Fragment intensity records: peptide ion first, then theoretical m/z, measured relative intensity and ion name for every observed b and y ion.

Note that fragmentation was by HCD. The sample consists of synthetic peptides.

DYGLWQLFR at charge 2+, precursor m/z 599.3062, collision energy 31
175.119 9 y1, 279.098 30 b2, 322.187 14 y2,
336.119 61 b3, 375.208 5 y5^2+, 431.750 1 y6^2+,
435.271 16 y3, 449.203 6 b4, 563.330 34 y4,
635.282 3 b5, 749.409 100 y5, 862.493 16 y6,
876.425 1 b7, 919.515 85 y7

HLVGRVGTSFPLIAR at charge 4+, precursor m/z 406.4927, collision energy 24
175.119 8 y1, 180.124 1 y3^2+, 246.156 12 y2,
251.150 11 b2, 285.192 41 y5^2+, 331.708 1 b6^2+,
350.219 1 b3, 358.726 1 y6^2+, 359.240 54 y3,
384.549 1 b11^3+, 402.242 1 y7^2+, 406.244 61 y11^3+,
407.240 25 b4, 410.743 3 b8^2+, 425.251 1 y12^3+,
454.259 61 b9^2+, 472.324 27 y4, 483.617 1 b14^3+,
527.793 100 b10^2+, 569.377 25 y5, 576.320 3 b11^2+,
632.862 6 b12^2+, 637.372 1 y12^2+, 907.511 2 b9,
1054.579 1 b10

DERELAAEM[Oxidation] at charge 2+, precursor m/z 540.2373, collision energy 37
166.053 100 y1, 295.096 4 y2, 322.156 2 b5^2+,
366.133 2 y3, 401.178 5 b3, 437.170 2 y4,
530.221 7 b4, 550.254 1 y5, 643.305 10 b5,
714.342 26 b6, 785.379 21 b7, 914.421 14 b8

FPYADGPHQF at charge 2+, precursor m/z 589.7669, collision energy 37
166.086 39 y1, 245.128 46 b2, 293.143 3 y5^2+,
294.145 18 y2, 408.192 8 b3, 431.204 44 y3,
443.198 10 b8^2+, 479.229 8 b4, 507.227 8 b9^2+,
516.233 21 y9^2+, 528.257 27 y4, 585.278 79 y5,
594.256 6 b5, 651.277 9 b6, 700.305 40 y6,
748.330 3 b7, 771.342 100 y7, 885.389 8 b8,
934.405 96 y8, 1013.448 3 b9, 1031.458 16 y9

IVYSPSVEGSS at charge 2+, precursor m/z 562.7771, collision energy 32
106.050 59 y1, 193.082 67 y2, 213.160 100 b2,
376.223 21 b3, 379.146 11 y4, 463.255 28 b4,
647.340 17 b6, 662.299 29 y7, 746.408 17 b7,
749.331 11 y8

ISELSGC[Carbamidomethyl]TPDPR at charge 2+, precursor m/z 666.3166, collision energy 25
175.119 1 y1, 201.123 11 b2, 272.172 100 y2,
330.166 30 b3, 373.169 1 y6^2+, 387.199 1 y3,
443.250 11 b4, 445.195 1 y8^2+, 484.251 13 y4,
501.737 4 y9^2+, 530.282 4 b5, 566.259 5 y10^2+,
585.299 10 y5, 587.304 2 b6, 609.775 5 y11^2+,
745.330 7 y6, 747.334 3 b7, 802.351 30 y7,
848.382 4 b8, 889.383 49 y8, 945.435 1 b9,
1002.467 15 y9, 1060.462 12 b10, 1131.510 7 y10,
1218.542 6 y11

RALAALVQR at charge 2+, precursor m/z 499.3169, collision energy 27
175.119 100 y1, 298.698 8 b6^2+, 303.178 10 y2,
348.232 9 b7^2+, 402.246 8 y3, 483.304 30 b5,
586.367 11 y5, 596.388 76 b6, 657.404 19 y6,
695.456 79 b7, 770.488 37 y7, 823.515 89 b8,
841.525 96 y8

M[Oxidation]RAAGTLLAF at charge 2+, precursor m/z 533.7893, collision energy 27
166.086 33 y1, 237.123 37 y2, 302.647 1 b6^2+,
359.189 23 b7^2+, 375.181 1 b3, 415.731 30 b8^2+,
446.218 1 b4, 451.250 6 b9^2+, 604.287 13 b6,
717.371 100 b7, 830.455 63 b8, 901.492 23 b9